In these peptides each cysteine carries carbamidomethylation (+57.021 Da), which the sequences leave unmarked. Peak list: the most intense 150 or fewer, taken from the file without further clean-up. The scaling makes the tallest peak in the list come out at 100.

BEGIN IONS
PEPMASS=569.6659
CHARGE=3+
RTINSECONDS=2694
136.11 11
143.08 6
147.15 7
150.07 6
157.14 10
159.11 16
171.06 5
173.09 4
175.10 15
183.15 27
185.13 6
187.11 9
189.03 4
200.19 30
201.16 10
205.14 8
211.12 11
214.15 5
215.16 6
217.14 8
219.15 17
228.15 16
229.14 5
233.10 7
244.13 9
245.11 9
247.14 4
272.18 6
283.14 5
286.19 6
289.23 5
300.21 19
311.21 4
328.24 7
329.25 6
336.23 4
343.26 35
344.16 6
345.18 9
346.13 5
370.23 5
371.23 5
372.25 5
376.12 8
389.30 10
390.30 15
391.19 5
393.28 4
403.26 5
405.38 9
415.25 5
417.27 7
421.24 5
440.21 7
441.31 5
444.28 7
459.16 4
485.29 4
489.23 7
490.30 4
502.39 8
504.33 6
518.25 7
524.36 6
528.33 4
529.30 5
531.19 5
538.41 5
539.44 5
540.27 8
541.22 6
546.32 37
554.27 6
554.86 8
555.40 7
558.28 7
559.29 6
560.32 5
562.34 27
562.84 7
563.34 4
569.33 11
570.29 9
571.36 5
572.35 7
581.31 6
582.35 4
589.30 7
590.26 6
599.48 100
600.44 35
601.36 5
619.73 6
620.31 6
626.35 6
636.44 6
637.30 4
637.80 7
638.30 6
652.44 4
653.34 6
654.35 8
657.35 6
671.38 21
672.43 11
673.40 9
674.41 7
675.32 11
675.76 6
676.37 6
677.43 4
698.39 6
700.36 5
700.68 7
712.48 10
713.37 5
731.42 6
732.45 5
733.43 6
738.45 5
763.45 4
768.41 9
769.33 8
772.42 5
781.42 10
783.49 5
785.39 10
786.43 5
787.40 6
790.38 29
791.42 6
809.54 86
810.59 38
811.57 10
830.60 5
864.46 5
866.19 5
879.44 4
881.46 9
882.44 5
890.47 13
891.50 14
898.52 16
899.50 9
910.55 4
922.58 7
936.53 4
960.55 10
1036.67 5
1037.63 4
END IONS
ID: NITENVNLPIPLLTR, probability 99%
Mods: none
Chemical formula: C76H131N21O23
Monoisotopic mass: 1705.9727 Da
Precursor mass error: +1.9 ppm
Share of listed intensity explained: 36%
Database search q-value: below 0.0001
Species: Nitrosopumilus maritimus
Precursor neutral mass: 1705.976 Da
Order taken from the database: N1-I2, T3-N5, L13-T14
Assigned peaks:
| m/z | ion |
|---|---|
| 157.14 | y_1-H2O |
| 175.10 | y_1 |
| 200.19 | a_2 |
| 211.12 | b_2-NH3 |
| 228.15 | b_2 |
| 300.21 | y_5²⁺ |
| 389.30 | y_3 |
| 405.38 | y_7²⁺ |
| 502.39 | y_4 |
| 554.86 | b_10²⁺ |
| 572.35 | b_5 |
| 599.48 | y_5 |
| 600.44 | y_5 iso1 |
| 671.38 | b_6 |
| 672.43 | b_6 iso1 |
| 712.48 | y_6 |
| 713.37 | y_6 iso1 |
| 768.41 | b_7-NH3 |
| 785.39 | b_7 |
| 786.43 | b_7 iso1 |
| 809.54 | y_7 |
| 810.59 | y_7 iso1 |
| 898.52 | b_8 |
| 899.50 | b_8 iso1 |
| 922.58 | y_8 |
| 1036.67 | y_9 |

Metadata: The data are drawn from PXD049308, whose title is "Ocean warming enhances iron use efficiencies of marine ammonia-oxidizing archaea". Sampled organism(s): Nitrosopumilus maritimus SCM1. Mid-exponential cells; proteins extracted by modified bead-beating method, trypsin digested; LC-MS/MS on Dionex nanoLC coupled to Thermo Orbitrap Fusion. Recorded for this sample: strain: SCM1; material: whole cells; medium: trace metal clean medium with 1 mM ammonia. Proteolysis was carried out with trypsin. The mass spectrometer used for acquisition was Orbitrap Fusion. Fragment tolerance: 0.5 m/z.